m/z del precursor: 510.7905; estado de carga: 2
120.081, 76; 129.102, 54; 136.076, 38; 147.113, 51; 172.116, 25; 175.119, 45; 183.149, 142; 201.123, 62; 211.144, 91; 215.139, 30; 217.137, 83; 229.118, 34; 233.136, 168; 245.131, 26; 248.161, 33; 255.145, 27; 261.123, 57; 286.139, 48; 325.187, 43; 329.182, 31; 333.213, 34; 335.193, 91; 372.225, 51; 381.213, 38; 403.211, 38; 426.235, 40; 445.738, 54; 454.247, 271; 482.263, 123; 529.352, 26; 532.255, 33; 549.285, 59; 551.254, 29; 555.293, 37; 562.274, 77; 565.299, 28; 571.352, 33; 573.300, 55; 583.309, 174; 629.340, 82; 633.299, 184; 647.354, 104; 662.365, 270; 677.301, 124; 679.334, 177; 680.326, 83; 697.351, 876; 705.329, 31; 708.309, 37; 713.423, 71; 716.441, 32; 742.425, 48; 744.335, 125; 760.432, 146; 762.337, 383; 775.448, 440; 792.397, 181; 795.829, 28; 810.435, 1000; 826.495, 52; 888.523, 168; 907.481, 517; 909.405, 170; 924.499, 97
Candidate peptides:
  LPLNTFSTK, confident
Mass error: +1.3 ppm
Matched intensity: 49%
Bonds covered: 8 of 8
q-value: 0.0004
Annotated peaks:
120.081, 76 [immonium F]; 129.102, 54 [y1-H2O]; 136.076, 38 [none]; 147.113, 51 [y1]; 172.116, 25 [none]; 175.119, 45 [none]; 183.149, 142 [a2]; 201.123, 62 [none]; 211.144, 91 [b2]; 215.139, 30 [none]; 217.137, 83 [none]; 229.118, 34 [none]; 233.136, 168 [none]; 245.131, 26 [none]; 248.161, 33 [y2]; 255.145, 27 [none]; 261.123, 57 [none]; 286.139, 48 [none]; 325.187, 43 [int PLN]; 329.182, 31 [int LNT]; 333.213, 34 [none]; 335.193, 91 [y3]; 372.225, 51 [none]; 381.213, 38 [none]; 403.211, 38 [none]; 426.235, 40 [int PLNT]; 445.738, 54 [y8-NH3++]; 454.247, 271 [y8++]; 482.263, 123 [y4]; 529.352, 26 [none]; 532.255, 33 [none]; 549.285, 59 [none]; 551.254, 29 [none]; 555.293, 37 [none]; 562.274, 77 [none]; 565.299, 28 [y5-H2O]; 571.352, 33 [none]; 573.300, 55 [int PLNTF]; 583.309, 174 [y5]; 629.340, 82 [none]; 633.299, 184 [none]; 647.354, 104 [none]; 662.365, 270 [none]; 677.301, 124 [none]; 679.334, 177 [none]; 680.326, 83 [y6-NH3]; 697.351, 876 [y6]; 705.329, 31 [none]; 708.309, 37 [none]; 713.423, 71 [none]; 716.441, 32 [none]; 742.425, 48 [none]; 744.335, 125 [none]; 760.432, 146 [none]; 762.337, 383 [none]; 775.448, 440 [none]; 792.397, 181 [none]; 795.829, 28 [none]; 810.435, 1000 [y7]; 826.495, 52 [none]; 888.523, 168 [none]; 907.481, 517 [y8]; 909.405, 170 [none]; 924.499, 97 [none]

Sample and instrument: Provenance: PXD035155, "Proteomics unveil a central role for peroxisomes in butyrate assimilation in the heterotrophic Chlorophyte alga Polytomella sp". The sample originates from Polytomella sp. SAG 198.80. Sample conditions: strain: SAG 198.80; material: cells; medium: HBP medium with butyrate (1 gC/L); time: exponential growth phase. Protease used: trypsin. Instrument: Q Exactive HF.